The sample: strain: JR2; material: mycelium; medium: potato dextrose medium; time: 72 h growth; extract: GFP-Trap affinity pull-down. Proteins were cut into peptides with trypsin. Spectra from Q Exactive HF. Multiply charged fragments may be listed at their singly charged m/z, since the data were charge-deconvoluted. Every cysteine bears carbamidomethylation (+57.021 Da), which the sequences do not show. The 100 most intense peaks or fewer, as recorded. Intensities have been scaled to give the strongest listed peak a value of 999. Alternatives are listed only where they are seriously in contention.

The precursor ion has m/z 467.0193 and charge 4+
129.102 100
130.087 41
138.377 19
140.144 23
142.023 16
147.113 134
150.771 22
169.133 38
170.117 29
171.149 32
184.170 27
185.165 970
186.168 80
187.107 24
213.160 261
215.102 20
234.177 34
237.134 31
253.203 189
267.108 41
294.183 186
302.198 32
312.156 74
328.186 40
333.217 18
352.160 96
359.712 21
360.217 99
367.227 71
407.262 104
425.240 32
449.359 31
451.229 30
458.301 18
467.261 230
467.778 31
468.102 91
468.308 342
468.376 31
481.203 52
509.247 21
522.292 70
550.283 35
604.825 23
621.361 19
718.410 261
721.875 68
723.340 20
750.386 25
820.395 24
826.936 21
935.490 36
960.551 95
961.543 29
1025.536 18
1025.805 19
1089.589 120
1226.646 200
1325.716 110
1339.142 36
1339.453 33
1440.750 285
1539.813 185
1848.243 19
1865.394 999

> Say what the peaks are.
m/z 147.113: y1 +K
m/z 294.183: y2 +F
m/z 407.262: y3 +L
m/z 522.292: y4 +D
m/z 621.361: y5 +V
m/z 718.410: y6 +P
m/z 359.712: y6 2+
m/z 960.551: y8 +NK
m/z 1089.589: y9 +E
m/z 1226.646: y10 +H
m/z 1325.716: y11 +V
m/z 1440.750: y12 +D
m/z 1539.813: y13 +V
m/z 213.160: b2 +LV
m/z 129.102: y1-H2O
m/z 130.087: y1-NH3
m/z 604.825: y10-H2O 2+
m/z 185.165: a2
m/z 187.107: int VD-CO
m/z 215.102: int VD
m/z 237.134: int VH
m/z 267.108: int HE
m/z 312.156: int PVD
m/z 328.186: int LVD
m/z 352.160: int DVH
m/z 425.240: int PVDL
m/z 451.229: int VDVH
m/z 481.203: int DVHE
m/z 509.247: int HENK
m/z 186.168: a2 13C

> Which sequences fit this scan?
LVLVDVHENKPVDLFK
Confidence in the match: 0.99